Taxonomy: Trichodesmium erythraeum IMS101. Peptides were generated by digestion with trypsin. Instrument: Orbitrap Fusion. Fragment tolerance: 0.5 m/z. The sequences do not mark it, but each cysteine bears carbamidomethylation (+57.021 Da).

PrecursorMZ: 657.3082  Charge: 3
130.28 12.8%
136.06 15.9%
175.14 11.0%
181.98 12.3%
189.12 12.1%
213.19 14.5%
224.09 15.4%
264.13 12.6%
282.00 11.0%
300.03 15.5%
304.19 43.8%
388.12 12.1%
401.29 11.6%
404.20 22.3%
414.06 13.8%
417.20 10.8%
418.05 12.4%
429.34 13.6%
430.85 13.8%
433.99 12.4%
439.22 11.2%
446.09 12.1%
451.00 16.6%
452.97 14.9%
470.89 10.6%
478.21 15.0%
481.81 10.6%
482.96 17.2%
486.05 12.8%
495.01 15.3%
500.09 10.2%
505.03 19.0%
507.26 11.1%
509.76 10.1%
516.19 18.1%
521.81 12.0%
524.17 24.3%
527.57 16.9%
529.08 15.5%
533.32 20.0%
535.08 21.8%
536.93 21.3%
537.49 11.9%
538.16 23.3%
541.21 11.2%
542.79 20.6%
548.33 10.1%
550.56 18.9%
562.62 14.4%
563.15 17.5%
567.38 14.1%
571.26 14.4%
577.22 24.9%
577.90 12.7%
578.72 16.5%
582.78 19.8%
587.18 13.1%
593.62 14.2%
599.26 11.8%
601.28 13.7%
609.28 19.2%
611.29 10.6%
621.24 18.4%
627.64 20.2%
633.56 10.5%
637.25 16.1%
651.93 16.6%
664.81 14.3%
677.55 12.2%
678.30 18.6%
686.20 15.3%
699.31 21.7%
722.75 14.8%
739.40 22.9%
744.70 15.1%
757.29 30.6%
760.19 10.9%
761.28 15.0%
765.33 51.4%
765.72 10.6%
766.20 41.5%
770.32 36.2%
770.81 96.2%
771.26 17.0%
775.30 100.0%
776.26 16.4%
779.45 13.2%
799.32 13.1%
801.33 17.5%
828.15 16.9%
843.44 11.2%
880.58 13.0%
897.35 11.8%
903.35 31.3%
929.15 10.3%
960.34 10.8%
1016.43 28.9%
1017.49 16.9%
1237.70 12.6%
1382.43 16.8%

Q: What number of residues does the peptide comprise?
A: 18 residues.

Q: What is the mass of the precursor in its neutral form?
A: In daltons, 1968.903, from (m/z − 1.00728) × 3.

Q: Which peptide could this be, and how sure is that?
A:
1. ESTIPDSSHLQPGTTDER | very high, 99%

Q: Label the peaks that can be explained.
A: y7 = 775.30, y14++ = 770.81, y2 = 304.19, y8 = 903.35, y7-H2O = 757.29, y9 = 1016.43, y10++ = 577.22, y6 = 678.30, y5 = 621.24, y9 13C = 1017.49, y7 13C = 776.26, b3-H2O = 300.03, y12++ = 664.81, b8-H2O = 799.32, y1 = 175.14